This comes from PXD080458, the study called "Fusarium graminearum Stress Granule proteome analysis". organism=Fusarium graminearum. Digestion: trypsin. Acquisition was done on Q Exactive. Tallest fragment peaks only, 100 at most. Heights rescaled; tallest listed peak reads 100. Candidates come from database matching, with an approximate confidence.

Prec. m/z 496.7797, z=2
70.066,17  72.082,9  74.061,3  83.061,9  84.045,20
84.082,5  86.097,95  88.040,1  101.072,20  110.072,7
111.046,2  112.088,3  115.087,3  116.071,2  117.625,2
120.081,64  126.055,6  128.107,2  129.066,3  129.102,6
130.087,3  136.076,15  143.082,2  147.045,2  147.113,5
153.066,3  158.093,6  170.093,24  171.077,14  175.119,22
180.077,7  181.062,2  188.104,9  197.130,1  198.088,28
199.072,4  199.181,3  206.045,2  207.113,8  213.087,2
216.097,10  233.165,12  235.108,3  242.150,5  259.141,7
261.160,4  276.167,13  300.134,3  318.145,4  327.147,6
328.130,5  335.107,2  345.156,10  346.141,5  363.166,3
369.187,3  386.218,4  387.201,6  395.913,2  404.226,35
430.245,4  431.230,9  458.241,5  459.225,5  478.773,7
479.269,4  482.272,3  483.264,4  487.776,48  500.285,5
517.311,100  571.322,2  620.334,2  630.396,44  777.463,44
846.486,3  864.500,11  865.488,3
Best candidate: QSFILQTR
Estimated confidence: secure
Next best: -
Mods: none | Elemental formula: C44H73N13O13 | Monoisotopic mass: 991.5451 Da | Bond coverage: 7 of 7 | From protein: Mediator of RNA polymerase II transcription subunit 18 (MED18, A0A2H3FJQ4) | Neutral mass: 991.545 Da | Order taken from the database: none
Annotation: immonium T = 74.061 | immonium Q-NH3 = 84.045 | immonium L/I = 86.097 | a1 = 101.072 | immonium R-NH3 = 112.088 | immonium F = 120.081 | y1-NH3 = 158.093 | y1 = 175.119 | a2 = 188.104 | b2-H2O = 198.088 | b2-NH3 = 199.072 | int SF-CO = 207.113 | b2 = 216.097 | int FI-CO = 233.165 | int SF = 235.108 | int LQ = 242.150 | y2-NH3 = 259.141 | int FI = 261.160 | y2 = 276.167 | b3-H2O = 345.156 | b3-NH3 = 346.141 | b3 = 363.166 | y3-H2O = 386.218 | y3-NH3 = 387.201 | y3 = 404.226 | b4-H2O = 458.241 | b4-NH3 = 459.225 | precursor-H2O++ = 487.776 | y4-NH3 = 500.285 | y4 = 517.311 | b5-H2O = 571.322 | y5 = 630.396 | y6 = 777.463 | y7-H2O = 846.486 | y7 = 864.500